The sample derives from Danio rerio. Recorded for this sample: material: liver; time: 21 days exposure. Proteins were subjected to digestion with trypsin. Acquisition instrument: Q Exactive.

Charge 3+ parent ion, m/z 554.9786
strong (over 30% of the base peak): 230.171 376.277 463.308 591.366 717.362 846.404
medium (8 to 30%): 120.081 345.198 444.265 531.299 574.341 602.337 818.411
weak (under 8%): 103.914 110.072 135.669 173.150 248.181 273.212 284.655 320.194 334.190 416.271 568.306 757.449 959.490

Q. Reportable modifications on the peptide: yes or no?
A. Yes, the peptide carries a TMT 6/10/11-plex tag on the N-terminus and a TMT 6/10/11-plex tag on K11.

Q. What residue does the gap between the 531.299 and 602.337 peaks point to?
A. Observed difference: 71.038. Matching residue: alanine (A). Residue mass: 71.037.

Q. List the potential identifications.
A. {"(+229.16)-DVSADELLQSK(+229.16)": "99%"}

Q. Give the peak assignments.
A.
ion	m/z
tag ion	230.171
b1	345.198
y1	376.277
a2	416.271
b2	444.265
y2	463.308
b3	531.299
y3-NH3	574.341
y3	591.366
b4	602.337
b5	717.362
a6	818.411
b6	846.404
b7	959.490